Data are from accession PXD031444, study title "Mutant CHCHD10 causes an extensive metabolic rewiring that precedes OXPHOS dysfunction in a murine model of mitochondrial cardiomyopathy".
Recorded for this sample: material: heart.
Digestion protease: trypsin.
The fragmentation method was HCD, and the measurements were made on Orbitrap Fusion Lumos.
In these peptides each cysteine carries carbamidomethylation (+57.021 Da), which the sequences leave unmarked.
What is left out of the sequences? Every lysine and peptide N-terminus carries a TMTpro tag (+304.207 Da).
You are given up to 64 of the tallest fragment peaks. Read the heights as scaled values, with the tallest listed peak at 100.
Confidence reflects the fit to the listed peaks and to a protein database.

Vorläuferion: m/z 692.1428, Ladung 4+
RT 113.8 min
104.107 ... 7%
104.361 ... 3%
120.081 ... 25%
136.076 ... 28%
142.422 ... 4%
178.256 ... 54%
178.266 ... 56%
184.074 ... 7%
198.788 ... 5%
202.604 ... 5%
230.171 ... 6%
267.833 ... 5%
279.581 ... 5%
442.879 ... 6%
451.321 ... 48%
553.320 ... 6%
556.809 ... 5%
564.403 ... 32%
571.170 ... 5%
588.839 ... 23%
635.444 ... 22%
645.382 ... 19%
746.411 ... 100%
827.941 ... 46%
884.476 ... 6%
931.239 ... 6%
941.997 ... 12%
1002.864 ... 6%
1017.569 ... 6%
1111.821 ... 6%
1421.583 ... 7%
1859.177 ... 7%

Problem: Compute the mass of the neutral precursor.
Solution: The calculation (m/z − 1.00728) × 4 returns 2764.542 Da.

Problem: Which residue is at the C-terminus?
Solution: The residue is lysine (K).

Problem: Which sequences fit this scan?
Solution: SRPLEFAAISDYLDTFALK
ID confidence: 99%

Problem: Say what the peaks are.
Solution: [(451.321, "y1"), (564.403, "y2"), (635.444, "y3"), (553.320, "b7^2"), (588.839, "b8^2"), (645.382, "b9^2"), (746.411, "b11^2"), (827.941, "b12^2"), (884.476, "b13^2"), (941.997, "b14^2"), (1017.569, "b6-17"), (120.081, "immonium F"), (136.076, "immonium Y")]

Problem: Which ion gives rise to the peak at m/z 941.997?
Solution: m/z 941.997 is b14^2: the first 14 residues (SRPLEFAAISDYLD), charge 2+.

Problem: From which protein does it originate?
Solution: Sorting nexin-30 (Snx30, Q8CE50), residues 237 to 255.